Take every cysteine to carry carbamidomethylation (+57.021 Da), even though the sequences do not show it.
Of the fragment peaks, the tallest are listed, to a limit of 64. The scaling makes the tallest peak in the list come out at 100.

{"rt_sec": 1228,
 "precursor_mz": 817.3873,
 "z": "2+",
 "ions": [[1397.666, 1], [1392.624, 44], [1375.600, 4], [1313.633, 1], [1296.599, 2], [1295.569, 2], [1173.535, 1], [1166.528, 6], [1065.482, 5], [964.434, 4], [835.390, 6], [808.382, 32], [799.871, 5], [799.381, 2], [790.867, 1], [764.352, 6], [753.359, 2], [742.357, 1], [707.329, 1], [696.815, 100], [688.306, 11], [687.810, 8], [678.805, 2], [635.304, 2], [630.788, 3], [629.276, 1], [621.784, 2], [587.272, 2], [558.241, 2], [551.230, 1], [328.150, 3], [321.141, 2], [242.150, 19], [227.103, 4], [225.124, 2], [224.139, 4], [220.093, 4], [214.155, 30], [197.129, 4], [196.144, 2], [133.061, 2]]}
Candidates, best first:
1. QIPETTEAGRETTSN [0.99]
Chemical formula: C65H108N20O29
Theoretical neutral mass: 1632.7591 Da
Precursor error: +0.6 ppm
Matched intensity: 93%
Observed mass: 1632.760 Da
Residues whose order the peaks leave open: E11-T12
Fragment assignments:
  133.061 y1
  214.155 a2
  220.093 y2
  224.139 b2-H2O
  225.124 b2-NH3
  227.103 int. PE
  242.150 b2
  321.141 y3
  328.150 int. PET
  551.230 y5
  558.241 int. PETTE
  629.276 int. PETTEA
  687.810 y13-H2O++
  688.306 y13-NH3++
  696.815 y13++
  707.329 y6
  742.357 b14-H2O++
  753.359 y14++
  764.352 y7
  799.381 b7
  808.382 precursor-H2O++
  835.390 y8
  964.434 y9
  1065.482 y10
  1166.528 y11
  1295.569 y12
  1296.599 b12-NH3
  1313.633 b12
  1375.600 y13-NH3
  1392.624 y13
  1397.666 b13-NH3

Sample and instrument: Peptide fragmentation: HCD. These are synthetic peptides, not a digest.